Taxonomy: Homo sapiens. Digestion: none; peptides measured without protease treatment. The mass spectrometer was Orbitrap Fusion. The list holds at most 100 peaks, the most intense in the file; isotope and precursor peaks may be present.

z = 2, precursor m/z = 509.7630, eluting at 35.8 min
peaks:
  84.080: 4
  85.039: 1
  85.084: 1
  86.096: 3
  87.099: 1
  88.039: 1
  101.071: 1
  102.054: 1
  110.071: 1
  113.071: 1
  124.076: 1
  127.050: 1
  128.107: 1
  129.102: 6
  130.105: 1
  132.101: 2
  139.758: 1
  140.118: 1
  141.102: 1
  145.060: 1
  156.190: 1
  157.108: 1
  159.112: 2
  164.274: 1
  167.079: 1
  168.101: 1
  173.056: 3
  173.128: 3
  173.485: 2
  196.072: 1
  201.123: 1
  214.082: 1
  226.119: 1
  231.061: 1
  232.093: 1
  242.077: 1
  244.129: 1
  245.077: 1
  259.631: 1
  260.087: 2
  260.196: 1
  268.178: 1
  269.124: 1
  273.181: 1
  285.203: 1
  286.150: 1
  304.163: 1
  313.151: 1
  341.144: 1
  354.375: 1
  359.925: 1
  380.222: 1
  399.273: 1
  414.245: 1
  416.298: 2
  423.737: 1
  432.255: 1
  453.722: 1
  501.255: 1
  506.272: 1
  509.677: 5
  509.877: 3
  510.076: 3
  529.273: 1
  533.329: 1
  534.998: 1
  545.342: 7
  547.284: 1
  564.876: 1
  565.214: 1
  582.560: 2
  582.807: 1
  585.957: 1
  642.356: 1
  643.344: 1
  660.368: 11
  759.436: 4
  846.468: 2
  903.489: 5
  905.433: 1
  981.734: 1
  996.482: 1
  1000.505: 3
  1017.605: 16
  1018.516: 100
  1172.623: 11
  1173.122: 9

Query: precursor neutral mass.
That works out to 1017.511 Da: (m/z − 1.00728) × 2.

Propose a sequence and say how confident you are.
DGSVDERKL [99%]

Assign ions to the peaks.
y1	132.101
y2	260.196
y3	416.298
y4	545.342
y5	660.368
y6	759.436
y6^2	380.222
y7	846.468
y7^2	423.737
y8	903.489
b2	173.056
b3	260.087
y3-NH3	399.273
y5-H2O	642.356
y5-NH3	643.344
b3-H2O	242.077
b4-H2O	341.144
a1	88.039
a2	145.060
a3	232.093
parent	1018.516
internal GSV-H2O	226.119
internal GSV	244.129
internal ERK	414.245
internal DERK	529.273
imm(K-NH3)	84.080
imm(L/I)	86.096
imm(E)	102.054
imm(K-NH3) M+1	85.084
imm(L/I) M+1	87.099

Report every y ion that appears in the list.
y1, y2, y3, y4, y5, y6, y7 and y8.

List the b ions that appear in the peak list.
b2 and b3.

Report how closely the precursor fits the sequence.
The error is +2.3 ppm relative to the theoretical m/z of 509.7618.

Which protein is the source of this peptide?
Speriolin-like protein (SPATC1L, Q9H0A9), residues 239 to 247.